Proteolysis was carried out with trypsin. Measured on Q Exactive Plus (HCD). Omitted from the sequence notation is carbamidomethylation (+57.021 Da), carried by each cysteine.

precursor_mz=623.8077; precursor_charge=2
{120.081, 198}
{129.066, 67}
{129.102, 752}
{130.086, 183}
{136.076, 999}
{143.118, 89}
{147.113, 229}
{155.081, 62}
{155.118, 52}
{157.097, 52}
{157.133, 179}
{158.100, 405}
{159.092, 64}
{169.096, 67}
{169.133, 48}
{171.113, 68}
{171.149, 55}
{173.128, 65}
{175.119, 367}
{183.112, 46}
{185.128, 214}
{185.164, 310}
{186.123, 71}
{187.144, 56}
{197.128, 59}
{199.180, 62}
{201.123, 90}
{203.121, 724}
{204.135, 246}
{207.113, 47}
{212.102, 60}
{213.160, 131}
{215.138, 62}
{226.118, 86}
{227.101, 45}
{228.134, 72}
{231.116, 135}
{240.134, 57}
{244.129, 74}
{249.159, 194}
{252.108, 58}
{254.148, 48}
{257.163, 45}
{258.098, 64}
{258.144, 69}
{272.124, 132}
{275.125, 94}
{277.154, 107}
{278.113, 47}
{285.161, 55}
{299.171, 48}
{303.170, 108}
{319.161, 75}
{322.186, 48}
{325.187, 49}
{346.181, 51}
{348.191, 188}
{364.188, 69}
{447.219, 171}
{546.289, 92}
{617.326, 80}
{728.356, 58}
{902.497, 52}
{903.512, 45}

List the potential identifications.
MVDGVQAVGADGK [99%]

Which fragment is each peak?
129.102 [y1-H2O]; 203.121 [a2]; 204.135 [y2]; 147.113 [y1]; 130.086 [y1-NH3]; 447.219 [y5]; 231.116 [b2]; 272.124 [int(VDG)]; 546.289 [y6]; 617.326 [y7]; 319.161 [y3]; 228.134 [int(AVG)]; 186.123 [y2-H2O]; 364.188 [y8-H2O 2+]; 728.356 [y8-NH3]; 299.171 [int(VQA)]

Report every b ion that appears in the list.
b2.